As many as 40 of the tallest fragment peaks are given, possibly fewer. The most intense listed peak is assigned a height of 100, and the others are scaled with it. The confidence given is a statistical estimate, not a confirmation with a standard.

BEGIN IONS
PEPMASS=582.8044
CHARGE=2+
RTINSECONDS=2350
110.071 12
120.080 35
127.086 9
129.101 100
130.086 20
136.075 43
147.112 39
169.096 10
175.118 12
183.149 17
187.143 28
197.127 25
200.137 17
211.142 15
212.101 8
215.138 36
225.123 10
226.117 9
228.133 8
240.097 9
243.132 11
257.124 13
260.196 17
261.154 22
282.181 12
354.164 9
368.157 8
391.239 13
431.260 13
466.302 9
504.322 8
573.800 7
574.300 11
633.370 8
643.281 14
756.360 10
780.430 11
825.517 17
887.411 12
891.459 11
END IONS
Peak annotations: 147.112 [y1 +K], 260.196 [y2 +L], 391.239 [y3 +M], 504.322 [y4 +I], 633.370 [y5 +E], 780.430 [y6 +F], 257.124 [b3 +QGA], 129.101 [y1-H2O], 130.086 [y1-NH3], 891.459 [y7-NH3], 240.097 [b3-NH3], 368.157 [b4-NH3], 643.281 [b6-H2O], 756.360 [b7-H2O], 887.411 [b8-H2O], 573.800 [prec-H2O²⁺], 574.300 [prec-NH3²⁺], 120.080 [imm(F)]
Shortlist:
#1 QGAQFEIMLK 99%
Theoretical neutral mass: 1163.6009 Da
Mass error: -5.7 ppm
Share of listed intensity explained: 50%
Bond coverage: 7 of 9
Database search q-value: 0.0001
Neutral mass: 1163.594 Da
Order not fixed by the main ion series: Q1-A3

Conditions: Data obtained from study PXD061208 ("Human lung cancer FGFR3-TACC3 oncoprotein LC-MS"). Derived from Homo sapiens. Proteolytic enzyme: trypsin. Fragmentation by HCD; spectra measured on Orbitrap Exploris 480.